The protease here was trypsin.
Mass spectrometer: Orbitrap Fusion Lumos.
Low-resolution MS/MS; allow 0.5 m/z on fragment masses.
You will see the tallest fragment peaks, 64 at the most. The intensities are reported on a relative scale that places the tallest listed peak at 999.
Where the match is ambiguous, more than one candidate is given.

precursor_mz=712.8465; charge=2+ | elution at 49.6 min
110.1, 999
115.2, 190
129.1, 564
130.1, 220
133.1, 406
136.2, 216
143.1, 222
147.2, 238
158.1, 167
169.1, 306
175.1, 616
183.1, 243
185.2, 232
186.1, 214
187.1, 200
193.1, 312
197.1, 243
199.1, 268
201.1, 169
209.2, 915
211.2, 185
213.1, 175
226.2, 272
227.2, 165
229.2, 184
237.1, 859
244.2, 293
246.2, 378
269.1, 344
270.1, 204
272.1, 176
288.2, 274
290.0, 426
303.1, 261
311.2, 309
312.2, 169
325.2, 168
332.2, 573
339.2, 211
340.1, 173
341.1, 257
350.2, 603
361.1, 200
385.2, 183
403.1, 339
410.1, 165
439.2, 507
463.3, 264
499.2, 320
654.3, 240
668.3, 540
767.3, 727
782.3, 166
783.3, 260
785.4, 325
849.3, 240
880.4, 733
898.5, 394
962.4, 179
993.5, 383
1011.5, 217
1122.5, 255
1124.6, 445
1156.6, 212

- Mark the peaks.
  136.2 is immonium Y, 143.1 is b2, 158.1 is y1-NH3, 175.1 is y1, 303.1 is b3, 439.2 is y3, 668.3 is y5, 767.3 is y6, 880.4 is y7, 993.5 is y8, 1122.5 is y9

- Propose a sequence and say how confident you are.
  AAC(+57.02)ELLVNDYTR
Confidence: 99%
Also possible: n/a

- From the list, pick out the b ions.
  b2 and b3.

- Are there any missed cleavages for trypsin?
  Count: 0.